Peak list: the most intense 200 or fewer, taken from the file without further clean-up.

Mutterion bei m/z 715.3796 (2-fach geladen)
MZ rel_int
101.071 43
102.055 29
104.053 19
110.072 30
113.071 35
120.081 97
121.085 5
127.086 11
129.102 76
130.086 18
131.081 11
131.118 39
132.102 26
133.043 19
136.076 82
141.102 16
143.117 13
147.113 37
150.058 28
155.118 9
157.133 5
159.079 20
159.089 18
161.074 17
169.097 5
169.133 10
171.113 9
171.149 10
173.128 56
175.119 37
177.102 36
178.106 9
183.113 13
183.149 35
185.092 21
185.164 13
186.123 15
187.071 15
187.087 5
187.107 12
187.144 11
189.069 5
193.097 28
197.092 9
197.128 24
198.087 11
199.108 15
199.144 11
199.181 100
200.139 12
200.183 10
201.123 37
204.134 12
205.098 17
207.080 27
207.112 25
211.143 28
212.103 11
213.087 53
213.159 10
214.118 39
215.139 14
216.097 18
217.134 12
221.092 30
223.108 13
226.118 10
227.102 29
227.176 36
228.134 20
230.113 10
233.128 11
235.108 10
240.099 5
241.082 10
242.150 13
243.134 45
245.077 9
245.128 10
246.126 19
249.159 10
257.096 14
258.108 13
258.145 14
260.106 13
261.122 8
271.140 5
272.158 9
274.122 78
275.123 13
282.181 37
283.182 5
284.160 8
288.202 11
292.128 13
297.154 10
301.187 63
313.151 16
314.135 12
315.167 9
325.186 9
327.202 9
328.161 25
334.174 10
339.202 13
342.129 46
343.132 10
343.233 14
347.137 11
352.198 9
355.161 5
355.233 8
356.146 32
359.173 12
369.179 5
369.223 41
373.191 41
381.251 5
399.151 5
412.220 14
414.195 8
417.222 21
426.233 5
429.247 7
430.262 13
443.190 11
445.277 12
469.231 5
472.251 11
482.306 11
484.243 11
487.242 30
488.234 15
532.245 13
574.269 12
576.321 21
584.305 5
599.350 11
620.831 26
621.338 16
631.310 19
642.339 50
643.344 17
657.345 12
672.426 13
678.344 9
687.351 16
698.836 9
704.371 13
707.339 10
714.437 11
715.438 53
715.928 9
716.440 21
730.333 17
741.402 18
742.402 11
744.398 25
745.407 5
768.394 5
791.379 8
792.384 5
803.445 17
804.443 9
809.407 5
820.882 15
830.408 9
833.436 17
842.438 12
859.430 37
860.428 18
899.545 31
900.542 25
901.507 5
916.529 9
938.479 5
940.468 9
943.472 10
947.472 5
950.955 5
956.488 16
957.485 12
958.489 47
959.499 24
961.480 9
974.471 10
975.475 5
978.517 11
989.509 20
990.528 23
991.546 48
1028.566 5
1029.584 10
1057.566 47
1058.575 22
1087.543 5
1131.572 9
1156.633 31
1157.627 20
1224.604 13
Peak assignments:
* 101.071 = immonium Q
* 133.043 = immonium C(cam)
* 175.119 = y(1)
* 246.126 = a(2)
* 274.122 = b(2)
* 275.123 = b(2) 13C
* 373.191 = b(3)
* 417.222 = y(3)
* 472.251 = b(4)
* 532.245 = y(4)
* 631.310 = y(5)
* 744.398 = y(6)
* 745.407 = y(6) 13C
* 859.430 = y(7)
* 860.428 = y(7) 13C
* 940.468 = y(8)-H2O
* 958.489 = y(8)
* 959.499 = y(8) 13C
* 1057.566 = y(9)
* 1058.575 = y(9) 13C
* 1156.633 = y(10)
* 1157.627 = y(10) 13C
Candidate sequences:
* LC[Carbamidomethyl]VVVDLVDQNR (0.90)
Mass error: +3.6 ppm | Bonds covered: 9 of 11 | Taxon: Nematostella vectensis | Order taken from the database: L1-C2, Q10-N11

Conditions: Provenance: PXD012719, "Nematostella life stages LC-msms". This one is from Nematostella vectensis. The peptides come from proteins digested with trypsin. Spectra were acquired by HCD fragmentation; the instrument was Q Exactive.